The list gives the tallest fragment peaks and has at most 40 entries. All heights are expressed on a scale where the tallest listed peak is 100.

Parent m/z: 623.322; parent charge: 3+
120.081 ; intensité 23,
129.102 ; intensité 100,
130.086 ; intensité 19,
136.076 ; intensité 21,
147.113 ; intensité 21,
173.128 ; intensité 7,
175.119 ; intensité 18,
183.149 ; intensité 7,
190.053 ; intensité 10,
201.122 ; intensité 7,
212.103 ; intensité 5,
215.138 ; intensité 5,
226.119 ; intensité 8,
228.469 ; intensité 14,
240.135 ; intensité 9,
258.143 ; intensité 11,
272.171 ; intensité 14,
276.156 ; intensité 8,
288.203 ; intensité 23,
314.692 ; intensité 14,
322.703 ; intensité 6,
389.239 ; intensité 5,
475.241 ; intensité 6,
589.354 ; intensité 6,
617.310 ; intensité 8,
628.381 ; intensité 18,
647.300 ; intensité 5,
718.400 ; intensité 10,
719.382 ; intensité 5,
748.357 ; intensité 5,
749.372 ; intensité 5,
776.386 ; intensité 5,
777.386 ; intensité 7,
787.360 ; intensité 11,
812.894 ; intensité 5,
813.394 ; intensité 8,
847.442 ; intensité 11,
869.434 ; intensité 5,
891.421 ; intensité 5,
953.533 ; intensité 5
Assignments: 175.119 is y1 +R | 288.203 is y2 +I | 628.381 is y5 +PKD | 314.692 is y5²⁺ | 953.533 is y8 +PLD | 847.442 is b14²⁺ | 869.434 is y14-NH3²⁺ | 215.138 is a2 | 617.310 is p-H2O³⁺ | 136.076 is imm Y
Hits:
#1 LEDHEYKPLDPKDIR - fairly high, 90%
Modifications: none | Calculated mass: 1866.9476 Da | Cleavages seen: 4 of 14
Apparently also in the isolation window: KLNYEENKEESLLEK (3+, m/z 622.65): 147.113 is y1 | 276.156 is y2 | 389.239 is y3 | 589.354 is y5 | 718.400 is y6 | 891.421 is b7

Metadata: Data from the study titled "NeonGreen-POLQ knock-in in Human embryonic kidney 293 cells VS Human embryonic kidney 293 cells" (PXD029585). The sample was taken from Homo sapiens. Sample details: strain: HEK-293T; material: nuclear extract; extract: mNeonGreen-Trap immunoprecipitation. Digestion protease: trypsin. Acquisition: HCD on Orbitrap Exploris 480.